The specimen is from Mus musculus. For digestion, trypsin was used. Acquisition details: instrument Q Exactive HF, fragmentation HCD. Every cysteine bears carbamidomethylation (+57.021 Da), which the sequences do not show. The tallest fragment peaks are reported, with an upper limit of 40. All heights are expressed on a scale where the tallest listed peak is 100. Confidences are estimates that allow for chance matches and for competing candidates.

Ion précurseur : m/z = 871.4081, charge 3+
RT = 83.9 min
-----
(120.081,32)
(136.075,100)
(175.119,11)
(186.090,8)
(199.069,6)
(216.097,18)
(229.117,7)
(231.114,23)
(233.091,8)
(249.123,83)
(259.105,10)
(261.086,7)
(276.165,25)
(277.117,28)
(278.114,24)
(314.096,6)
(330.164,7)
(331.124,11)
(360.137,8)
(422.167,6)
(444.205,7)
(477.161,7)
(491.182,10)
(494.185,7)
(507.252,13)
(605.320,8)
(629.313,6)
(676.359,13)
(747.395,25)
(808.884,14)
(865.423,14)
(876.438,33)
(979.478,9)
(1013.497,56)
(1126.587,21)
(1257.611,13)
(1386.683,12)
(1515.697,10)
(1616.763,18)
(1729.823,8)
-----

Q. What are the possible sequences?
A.
1. EFYNTDIITEEMLHEAASLETR (0.99)

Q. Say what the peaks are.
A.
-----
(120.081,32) [imm(F)]
(136.075,100) [imm(Y)]
(175.119,11) [y1]
(186.090,8) [n/a]
(199.069,6) [n/a]
(216.097,18) [int(NT)]
(229.117,7) [int(DI)]
(231.114,23) [n/a]
(233.091,8) [n/a]
(249.123,83) [a2]
(259.105,10) [b2-18]
(261.086,7) [n/a]
(276.165,25) [y2]
(277.117,28) [b2]
(278.114,24) [int(YN)]
(314.096,6) [n/a]
(330.164,7) [int(TDI)]
(331.124,11) [int(NTD)]
(360.137,8) [int(TEE)]
(422.167,6) [b3-18]
(444.205,7) [int(NTDI)]
(477.161,7) [n/a]
(491.182,10) [int(TEEM)]
(494.185,7) [int(YNTD)]
(507.252,13) [y9(2+)]
(605.320,8) [y5]
(629.313,6) [y11(2+)]
(676.359,13) [y6]
(747.395,25) [y7]
(808.884,14) [y14(2+)]
(865.423,14) [y15(2+)]
(876.438,33) [y8]
(979.478,9) [y17(2+)]
(1013.497,56) [y9]
(1126.587,21) [y10]
(1257.611,13) [y11]
(1386.683,12) [y12]
(1515.697,10) [y13]
(1616.763,18) [y14]
(1729.823,8) [y15]
-----

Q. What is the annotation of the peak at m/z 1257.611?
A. m/z 1257.611 is due to y11, that is, the last 11 residues (MLHEAASLETR), charge 1+.

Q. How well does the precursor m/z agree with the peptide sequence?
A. The error is -3.3 ppm, given a calculated m/z of 871.4110.